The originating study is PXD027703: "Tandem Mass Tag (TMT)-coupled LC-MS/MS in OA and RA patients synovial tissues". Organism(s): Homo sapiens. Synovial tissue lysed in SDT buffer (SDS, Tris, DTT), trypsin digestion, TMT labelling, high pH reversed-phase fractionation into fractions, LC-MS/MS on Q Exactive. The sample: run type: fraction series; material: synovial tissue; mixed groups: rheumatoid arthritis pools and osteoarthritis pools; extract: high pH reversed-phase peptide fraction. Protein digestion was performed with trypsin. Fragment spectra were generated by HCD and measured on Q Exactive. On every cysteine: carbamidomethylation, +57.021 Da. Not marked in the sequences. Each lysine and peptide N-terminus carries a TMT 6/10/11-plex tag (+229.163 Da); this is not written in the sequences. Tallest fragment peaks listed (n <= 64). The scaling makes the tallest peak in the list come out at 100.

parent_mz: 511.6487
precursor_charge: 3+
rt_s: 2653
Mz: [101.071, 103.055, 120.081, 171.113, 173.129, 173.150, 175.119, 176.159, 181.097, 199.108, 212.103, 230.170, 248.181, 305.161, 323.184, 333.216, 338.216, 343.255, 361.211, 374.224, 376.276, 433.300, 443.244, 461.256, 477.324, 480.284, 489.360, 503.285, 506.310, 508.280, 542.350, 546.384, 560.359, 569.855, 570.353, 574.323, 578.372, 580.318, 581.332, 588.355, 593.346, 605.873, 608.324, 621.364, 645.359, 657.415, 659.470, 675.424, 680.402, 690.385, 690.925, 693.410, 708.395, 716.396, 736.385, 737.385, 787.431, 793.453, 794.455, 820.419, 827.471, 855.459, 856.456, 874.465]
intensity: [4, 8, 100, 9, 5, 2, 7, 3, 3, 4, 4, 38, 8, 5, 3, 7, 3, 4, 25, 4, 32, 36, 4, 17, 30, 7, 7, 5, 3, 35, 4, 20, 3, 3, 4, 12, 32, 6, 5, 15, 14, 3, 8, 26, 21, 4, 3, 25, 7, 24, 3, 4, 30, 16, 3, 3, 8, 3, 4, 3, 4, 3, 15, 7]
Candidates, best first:
1) LCAAAASILGK (firm)
Mods: only the fixed ones
Elemental formula: C62[13C]8H123N15[15N]2O18S
Precursor error: +5.3 ppm
Bond coverage: 10 of 10
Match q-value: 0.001
Observed mass: 1531.924 Da
Residues whose order the peaks leave open: none
Ions assigned:
  230.17 tag ion
  343.26 b(1)
  376.28 y(1)
  433.30 y(2)
  503.29 b(2)
  546.38 y(3)
  574.32 b(3)
  645.36 b(4)
  659.47 y(4)
  716.40 b(5)
  787.43 b(6)
  856.46 b(7)-H2O
  874.47 b(7)